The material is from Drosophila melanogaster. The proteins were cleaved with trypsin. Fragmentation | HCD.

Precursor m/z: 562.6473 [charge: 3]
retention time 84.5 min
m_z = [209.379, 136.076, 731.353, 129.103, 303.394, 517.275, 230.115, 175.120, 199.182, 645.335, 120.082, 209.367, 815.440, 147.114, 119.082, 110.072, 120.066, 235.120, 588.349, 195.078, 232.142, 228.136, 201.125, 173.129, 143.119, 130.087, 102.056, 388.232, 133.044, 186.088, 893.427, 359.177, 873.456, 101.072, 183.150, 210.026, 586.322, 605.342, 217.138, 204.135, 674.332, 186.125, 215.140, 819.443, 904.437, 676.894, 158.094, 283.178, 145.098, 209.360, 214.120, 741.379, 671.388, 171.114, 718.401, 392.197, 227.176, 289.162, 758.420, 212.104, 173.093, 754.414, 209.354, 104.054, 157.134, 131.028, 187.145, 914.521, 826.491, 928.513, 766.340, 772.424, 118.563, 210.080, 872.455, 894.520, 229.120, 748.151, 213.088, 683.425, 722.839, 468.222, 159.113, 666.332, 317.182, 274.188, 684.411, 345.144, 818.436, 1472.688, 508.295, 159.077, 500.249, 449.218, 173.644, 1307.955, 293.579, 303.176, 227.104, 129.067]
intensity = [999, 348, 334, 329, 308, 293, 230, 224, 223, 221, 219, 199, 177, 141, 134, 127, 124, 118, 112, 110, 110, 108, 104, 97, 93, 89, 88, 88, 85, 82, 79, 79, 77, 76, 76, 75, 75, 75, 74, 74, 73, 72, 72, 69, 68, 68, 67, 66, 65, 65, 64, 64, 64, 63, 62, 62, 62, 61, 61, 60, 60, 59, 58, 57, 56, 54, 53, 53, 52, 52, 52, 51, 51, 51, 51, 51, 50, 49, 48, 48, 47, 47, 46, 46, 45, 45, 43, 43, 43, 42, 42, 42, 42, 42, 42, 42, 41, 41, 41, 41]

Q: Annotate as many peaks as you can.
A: 101.072 [immonium Q], 102.056 [immonium E], 145.098 [a2], 158.094 [y1-17], 173.093 [b2], 175.120 [y1], 274.188 [y2], 283.178 [b3-18], 500.249 [y5-17], 517.275 [y5], 586.322 [b6], 645.335 [y6], 754.414 [b8-18], 758.420 [y7], 772.424 [b8], 815.440 [y8], 928.513 [b10]

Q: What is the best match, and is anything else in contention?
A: ATKGDIVSVGLQGGEVR (high, 99%)

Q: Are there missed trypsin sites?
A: 1, namely after K3.

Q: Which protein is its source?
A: Myosin heavy chain, muscle (Mhc, P05661), residues 54 to 70.